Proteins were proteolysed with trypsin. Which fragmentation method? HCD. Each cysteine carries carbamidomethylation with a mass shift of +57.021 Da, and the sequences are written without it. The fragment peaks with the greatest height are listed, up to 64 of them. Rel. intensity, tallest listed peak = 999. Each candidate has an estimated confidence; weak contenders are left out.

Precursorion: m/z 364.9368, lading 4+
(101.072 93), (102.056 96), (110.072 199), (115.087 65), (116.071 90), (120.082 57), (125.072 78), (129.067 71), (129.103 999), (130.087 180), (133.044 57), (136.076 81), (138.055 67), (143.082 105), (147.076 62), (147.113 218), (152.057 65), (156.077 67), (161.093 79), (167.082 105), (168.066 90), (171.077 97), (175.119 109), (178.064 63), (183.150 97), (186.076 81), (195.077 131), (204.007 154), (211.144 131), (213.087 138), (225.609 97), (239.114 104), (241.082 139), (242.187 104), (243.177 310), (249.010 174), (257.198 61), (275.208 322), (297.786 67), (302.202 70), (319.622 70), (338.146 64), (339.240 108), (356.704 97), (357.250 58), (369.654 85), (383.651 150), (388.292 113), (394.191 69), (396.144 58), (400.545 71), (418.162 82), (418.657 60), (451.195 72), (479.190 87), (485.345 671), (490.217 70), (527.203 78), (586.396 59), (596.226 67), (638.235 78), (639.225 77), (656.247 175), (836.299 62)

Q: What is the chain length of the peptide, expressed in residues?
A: The peptide is 12 residues long.

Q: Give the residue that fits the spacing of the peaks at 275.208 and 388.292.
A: Between the peaks lies a gap of 113.084, matching leucine or isoleucine (L/I), for which the residue mass is 113.084.

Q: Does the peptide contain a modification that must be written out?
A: No, none.

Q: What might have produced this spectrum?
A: QETHCQSTPLKK
Confidence: almost certain, 99%

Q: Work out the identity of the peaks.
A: 147.113 is y(1) +K, 275.208 is y(2) +K, 388.292 is y(3) +L, 485.345 is y(4) +P, 243.177 is y(4)++, 586.396 is y(5) +T, 400.545 is y(10)+++, 656.247 is b(5), 129.103 is y(1)-H2O, 130.087 is y(1)-NH3, 257.198 is y(2)-H2O, 241.082 is b(2)-NH3, 479.190 is b(4)-NH3, 638.235 is b(5)-H2O, 639.225 is b(5)-NH3, 319.622 is b(5)-H2O++, 383.651 is b(6)-H2O++, 101.072 is a(1), 339.240 is int(PLK), 527.203 is int(THCQ), 102.056 is E immonium, 110.072 is H immonium, 133.044 is C(cam) immonium

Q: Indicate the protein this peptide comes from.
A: Anillin (ANLN, Q9NQW6), residues 465 to 476.

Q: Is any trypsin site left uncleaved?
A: 1 found, after K11.

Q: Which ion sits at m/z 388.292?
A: The identity of the m/z 388.292 peak is y(3): the last 3 residues (LKK), charge 1+.